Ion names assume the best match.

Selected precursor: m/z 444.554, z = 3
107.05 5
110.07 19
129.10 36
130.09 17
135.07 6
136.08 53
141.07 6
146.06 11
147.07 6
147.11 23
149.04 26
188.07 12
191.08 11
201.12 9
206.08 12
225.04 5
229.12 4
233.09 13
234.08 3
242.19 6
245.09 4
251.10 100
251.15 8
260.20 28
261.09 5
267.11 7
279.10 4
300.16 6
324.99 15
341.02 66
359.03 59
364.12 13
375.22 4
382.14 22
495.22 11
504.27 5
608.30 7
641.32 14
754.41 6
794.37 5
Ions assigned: 110.07 = imm. H; 129.10 = y1-H2O; 130.09 = y1-NH3; 136.08 = imm. Y; 147.11 = y1; 201.12 = int(DL-CO); 229.12 = int(DL); 242.19 = y2-H2O; 251.10 = a2; 251.15 = int(LH); 260.20 = y2; 261.09 = b2-H2O; 267.11 = int(HE); 279.10 = b2; 300.16 = int(ADL); 364.12 = int(HED-H2O); 375.22 = y3; 382.14 = int(HED); 495.22 = int(LHED); 504.27 = y4; 641.32 = y5; 754.41 = y6
Matches:
1) DYADLLHEDLK (prob. 99%)
Modified residues: none | Backbone bonds with an ion: 7 of 10 | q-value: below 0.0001 | Protein: Small ribosomal subunit protein uS3 (rpsC, A0A0B6AS60) | Location: 27-37 | Protein's organism: Priestia megaterium | Measured neutral mass: 1330.640 Da | Order not shown by the fragments: D1-Y2, A3-L5

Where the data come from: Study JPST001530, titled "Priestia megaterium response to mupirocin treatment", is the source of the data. Sample species: Priestia megaterium NBRC 15308 = ATCC 14581. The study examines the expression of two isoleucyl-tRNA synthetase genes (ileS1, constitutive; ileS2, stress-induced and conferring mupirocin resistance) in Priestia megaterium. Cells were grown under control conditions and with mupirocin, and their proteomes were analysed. Proteomic analysis of Priestia megaterium cells on a Q Exactive mass spectrometer. Sample conditions: strain: NBRC 15308 (ATCC 14581). Protein digestion was performed with trypsin. What were the spectra measured on? Q Exactive.